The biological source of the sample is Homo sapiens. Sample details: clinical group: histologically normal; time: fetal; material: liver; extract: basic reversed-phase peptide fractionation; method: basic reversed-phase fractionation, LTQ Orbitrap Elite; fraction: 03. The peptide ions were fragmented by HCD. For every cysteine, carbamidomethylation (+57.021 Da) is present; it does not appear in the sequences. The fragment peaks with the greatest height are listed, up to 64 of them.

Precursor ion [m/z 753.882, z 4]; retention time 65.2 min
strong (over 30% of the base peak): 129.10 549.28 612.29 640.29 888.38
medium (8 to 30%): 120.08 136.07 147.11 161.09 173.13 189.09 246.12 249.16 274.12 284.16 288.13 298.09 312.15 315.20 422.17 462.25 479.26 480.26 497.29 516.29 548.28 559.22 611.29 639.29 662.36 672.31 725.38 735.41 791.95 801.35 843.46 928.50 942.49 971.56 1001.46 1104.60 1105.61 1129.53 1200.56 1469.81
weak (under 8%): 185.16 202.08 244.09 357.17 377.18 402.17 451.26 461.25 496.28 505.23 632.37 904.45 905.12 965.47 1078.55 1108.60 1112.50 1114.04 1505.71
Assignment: TSLGDAIKHLDDLKGTFAQLSELHCDK
Reliability: almost certain, 99%
Modified residues: only the fixed ones; Intensity explained: 36%; Bonds covered: 14 of 26; Order not shown by the fragments: T1-S2, G4-K8, L10-K14, G15-F17, C25-D26
Ions assigned:
- 147.11: y1
- 422.17: y3
- 559.22: y4
- 672.31: y5
- 801.35: y6
- 888.38: y7
- 1001.46: y8
- 1129.53: y9
- 377.18: y9^3
- 1200.56: y10
- 1505.71: y13
- 1114.04: y19^2
- 904.45: y24^3
- 189.09: b2
- 462.25: b9^2
- 942.49: b18^2
- 129.10: y1-18
- 1112.50: y9-17
- 284.16: b3-18
- 161.09: a2
- 244.09: int GDA
- 357.17: int LGDA
- 120.08: immonium F